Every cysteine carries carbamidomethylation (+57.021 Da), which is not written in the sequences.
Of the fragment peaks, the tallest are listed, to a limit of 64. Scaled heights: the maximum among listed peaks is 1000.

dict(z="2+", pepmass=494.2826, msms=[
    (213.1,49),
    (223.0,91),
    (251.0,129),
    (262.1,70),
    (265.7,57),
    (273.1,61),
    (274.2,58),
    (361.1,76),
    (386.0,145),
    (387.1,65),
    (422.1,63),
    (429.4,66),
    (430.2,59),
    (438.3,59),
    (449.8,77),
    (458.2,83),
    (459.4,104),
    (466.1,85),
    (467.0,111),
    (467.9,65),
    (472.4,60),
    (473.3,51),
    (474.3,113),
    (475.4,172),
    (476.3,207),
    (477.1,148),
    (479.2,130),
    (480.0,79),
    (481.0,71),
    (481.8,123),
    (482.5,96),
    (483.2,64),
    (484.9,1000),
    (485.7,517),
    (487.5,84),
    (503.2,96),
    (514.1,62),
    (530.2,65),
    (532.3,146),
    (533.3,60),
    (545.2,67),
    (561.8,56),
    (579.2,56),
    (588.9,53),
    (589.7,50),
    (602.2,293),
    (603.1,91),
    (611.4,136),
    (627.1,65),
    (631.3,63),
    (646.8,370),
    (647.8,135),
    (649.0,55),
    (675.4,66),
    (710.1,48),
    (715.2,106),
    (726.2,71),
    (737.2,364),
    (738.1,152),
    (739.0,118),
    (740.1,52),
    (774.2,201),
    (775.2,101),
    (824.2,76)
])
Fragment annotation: precursor-H2O 2+ 484.9, y5 602.2, b4 386.0, y4 474.3, y6 715.2, y5 isotope 603.1, y3 361.1, b7 726.2, y2 262.1, b6 627.1, b5 514.1, b3 273.1
Peptide: ASNLQLVSR, 50% or GSQIGAIVSR, 5% or something else, 45%
The fragments do not clearly separate these candidates.

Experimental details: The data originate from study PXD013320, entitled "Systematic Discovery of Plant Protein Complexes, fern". This one is from Ceratopteris richardii. The peptides result from digestion with trypsin. MS/MS acquired on Orbitrap Fusion. MS2 resolution: low (0.5 m/z tolerance).